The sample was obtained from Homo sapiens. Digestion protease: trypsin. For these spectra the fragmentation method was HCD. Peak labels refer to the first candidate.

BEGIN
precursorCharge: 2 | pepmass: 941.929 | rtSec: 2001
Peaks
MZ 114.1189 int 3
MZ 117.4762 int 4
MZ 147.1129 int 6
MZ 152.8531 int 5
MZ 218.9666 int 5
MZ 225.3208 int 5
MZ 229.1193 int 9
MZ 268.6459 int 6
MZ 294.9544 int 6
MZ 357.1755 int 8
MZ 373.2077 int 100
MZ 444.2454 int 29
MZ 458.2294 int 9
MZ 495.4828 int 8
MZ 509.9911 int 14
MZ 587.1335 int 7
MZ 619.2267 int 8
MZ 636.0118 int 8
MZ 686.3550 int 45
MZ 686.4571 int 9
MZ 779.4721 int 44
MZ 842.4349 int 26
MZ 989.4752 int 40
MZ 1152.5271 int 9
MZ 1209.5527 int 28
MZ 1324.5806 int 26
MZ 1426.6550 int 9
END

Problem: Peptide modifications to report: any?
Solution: Yes. Modification(s): oxidation on M10.

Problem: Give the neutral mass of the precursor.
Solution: That works out to 1881.843 Da: (m/z − 1.00728) × 2.

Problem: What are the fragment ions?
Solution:
147.11  y_1
229.12  int. LD
357.18  b_4
373.21  y_3
444.25  y_4
458.23  b_5
686.36  y_6
842.43  y_8
989.48  y_9
1152.53  y_10
1209.55  y_11
1324.58  y_12

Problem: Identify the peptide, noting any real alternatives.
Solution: GALDTTDGYM[+15.9949]GVNQAPEK
Confidence: 0.99